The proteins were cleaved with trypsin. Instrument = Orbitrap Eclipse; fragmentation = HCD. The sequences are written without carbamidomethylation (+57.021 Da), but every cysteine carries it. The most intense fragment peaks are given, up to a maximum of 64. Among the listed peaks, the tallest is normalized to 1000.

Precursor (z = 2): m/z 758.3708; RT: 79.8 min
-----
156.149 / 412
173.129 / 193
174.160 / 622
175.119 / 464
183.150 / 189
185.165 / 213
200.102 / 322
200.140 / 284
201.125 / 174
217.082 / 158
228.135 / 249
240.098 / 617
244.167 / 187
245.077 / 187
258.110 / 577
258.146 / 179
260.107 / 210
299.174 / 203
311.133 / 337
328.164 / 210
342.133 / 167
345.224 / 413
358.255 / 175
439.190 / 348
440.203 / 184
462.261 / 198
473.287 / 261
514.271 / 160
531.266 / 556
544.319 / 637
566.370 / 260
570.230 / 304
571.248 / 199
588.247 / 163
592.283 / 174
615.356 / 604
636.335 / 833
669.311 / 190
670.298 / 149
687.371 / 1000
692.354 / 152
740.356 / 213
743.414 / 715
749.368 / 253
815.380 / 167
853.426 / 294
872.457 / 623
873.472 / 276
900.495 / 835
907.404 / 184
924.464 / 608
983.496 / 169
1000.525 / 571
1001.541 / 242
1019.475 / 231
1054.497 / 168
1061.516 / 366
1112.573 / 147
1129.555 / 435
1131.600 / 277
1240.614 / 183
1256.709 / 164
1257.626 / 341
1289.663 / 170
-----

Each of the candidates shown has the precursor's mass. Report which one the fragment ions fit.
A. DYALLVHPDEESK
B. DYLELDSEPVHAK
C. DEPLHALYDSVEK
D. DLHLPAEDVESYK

C
The matched b and y ions number 0 for A, 0 for B, 11 for C and 1 for D.

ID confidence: 0.99
Matched peaks: 217.082 a2+ | 245.077 b2+ | 258.146 y2-H2O+ | 342.133 b3+ | 462.261 y4+ | 531.266 y9++ | 592.283 b5+ | 636.335 y11++ | 692.354 y12-NH3++ | 740.356 y6+ | 749.368 precursor-H2O++ | 853.426 y7+ | 924.464 y8+ | 1054.497 b9+ | 1061.516 y9+
Likely also present: EQAQMVQSLQEQEQAAQGLR [z=3] - 175.119 y1+ | 258.110 b2+ | 345.224 y3+ | 544.319 y5+ | 588.247 b5+ | 615.356 y6+ | 743.414 y7+ | 872.457 y8+ | 1129.555 y10+ | 1257.626 y11+